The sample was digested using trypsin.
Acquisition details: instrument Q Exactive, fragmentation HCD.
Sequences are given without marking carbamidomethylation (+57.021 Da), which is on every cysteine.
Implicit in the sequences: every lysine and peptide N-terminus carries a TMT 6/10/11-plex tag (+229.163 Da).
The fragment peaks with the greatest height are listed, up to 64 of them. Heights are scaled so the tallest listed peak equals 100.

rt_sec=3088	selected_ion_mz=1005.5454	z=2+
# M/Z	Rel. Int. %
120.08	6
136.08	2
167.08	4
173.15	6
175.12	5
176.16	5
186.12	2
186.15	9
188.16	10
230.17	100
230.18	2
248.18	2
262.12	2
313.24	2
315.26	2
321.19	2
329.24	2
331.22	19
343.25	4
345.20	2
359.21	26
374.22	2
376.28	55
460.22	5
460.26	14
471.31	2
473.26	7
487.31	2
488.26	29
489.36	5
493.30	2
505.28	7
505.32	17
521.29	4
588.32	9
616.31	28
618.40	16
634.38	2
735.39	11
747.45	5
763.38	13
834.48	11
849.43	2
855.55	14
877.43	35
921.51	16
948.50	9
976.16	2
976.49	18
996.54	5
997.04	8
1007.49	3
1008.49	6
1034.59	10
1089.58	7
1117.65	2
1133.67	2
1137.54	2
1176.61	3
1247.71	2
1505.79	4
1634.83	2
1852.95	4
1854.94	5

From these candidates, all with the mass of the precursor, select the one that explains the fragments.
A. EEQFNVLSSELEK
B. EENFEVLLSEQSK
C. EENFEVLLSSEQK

Answer: A
Matches (b and y ions) = 17 for A, 4 for B and 4 for C.

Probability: 99%
Fragment ions: y1 = 376.28 | y2 = 505.32 | y3 = 618.40 | y4 = 747.45 | y5 = 834.48 | y6 = 921.51 | y7 = 1034.59 | y8 = 1133.67 | y9 = 1247.71 | b1 = 359.21 | b2 = 488.26 | b3 = 616.31 | b4 = 763.38 | b5 = 877.43 | b6 = 976.49 | b7 = 1089.58 | b8 = 1176.61 | y2-H2O = 487.31 | a1 = 331.22 | a2 = 460.26 | a3 = 588.32 | a4 = 735.39 | a5 = 849.43 | a6 = 948.50 | p-H2O++ = 996.54 | p-NH3++ = 997.04 | int. FN = 262.12 | F immonium = 120.08 | tag ion = 230.17